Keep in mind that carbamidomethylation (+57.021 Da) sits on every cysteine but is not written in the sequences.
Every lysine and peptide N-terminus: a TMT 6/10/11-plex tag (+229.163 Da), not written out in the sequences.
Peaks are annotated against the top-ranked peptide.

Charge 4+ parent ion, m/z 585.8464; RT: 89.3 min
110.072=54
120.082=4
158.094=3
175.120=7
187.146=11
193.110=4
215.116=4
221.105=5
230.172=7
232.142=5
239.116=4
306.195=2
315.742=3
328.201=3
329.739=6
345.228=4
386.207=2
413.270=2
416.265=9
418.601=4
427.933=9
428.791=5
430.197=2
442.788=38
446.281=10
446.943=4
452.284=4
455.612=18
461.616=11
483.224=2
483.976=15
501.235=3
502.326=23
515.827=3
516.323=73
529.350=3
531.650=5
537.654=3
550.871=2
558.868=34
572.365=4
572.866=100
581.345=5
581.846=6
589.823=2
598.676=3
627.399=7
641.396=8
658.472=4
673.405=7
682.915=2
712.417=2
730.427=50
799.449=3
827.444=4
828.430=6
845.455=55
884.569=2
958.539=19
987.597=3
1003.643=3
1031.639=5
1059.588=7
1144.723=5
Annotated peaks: b6^2 at 572.866, b5^2 at 516.323, y9 at 845.455, imm(H) at 110.072, y8 at 730.427, b4^2 at 442.788, y10 at 958.539, b8^3 at 461.616, y4 at 416.265, b7^3 at 427.933, b7^2 at 641.396, intact tag at 230.172, y1 at 175.120, y7 at 673.405, y11 at 1059.588, y9-NH3 at 828.430, b2^2 at 329.739, b5 at 1031.639, prec-H2O^4 at 581.345, int. HT-H2O at 221.105, y2 at 232.142, b6 at 1144.723, imm(F) at 120.082, y3 at 345.228, y9-H2O at 827.444, y2-NH3 at 215.116, int. HT at 239.116, b2 at 658.472, y1-NH3 at 158.094, y5 at 529.350, y3-NH3 at 328.201, b10^3 at 537.654, a5 at 1003.643, b4 at 884.569, b8-H2O^2 at 682.915, y8-H2O at 712.417, y12-H2O^2 at 589.823
Ranking:
1. AKPEFLHTLN[Deamidated]GSGLAIGR, probability 0.99
Mods: deamidation on N10
Formula: C100[13C]8H176N26[15N]2O29
Precursor mass error: +8.4 ppm
Cleavages seen: 14 of 17
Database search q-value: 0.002
Neutral mass: 2339.356 Da
Order not shown by the fragments: A1-K2, P3-E4, S12-G13

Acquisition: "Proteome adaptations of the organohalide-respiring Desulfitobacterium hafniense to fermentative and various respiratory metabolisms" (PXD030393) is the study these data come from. This one is from Desulfitobacterium hafniense DCB-2. Enzyme used for proteolysis: trypsin. The peptide ions were fragmented by HCD; the mass spectrometer was Orbitrap Fusion Lumos.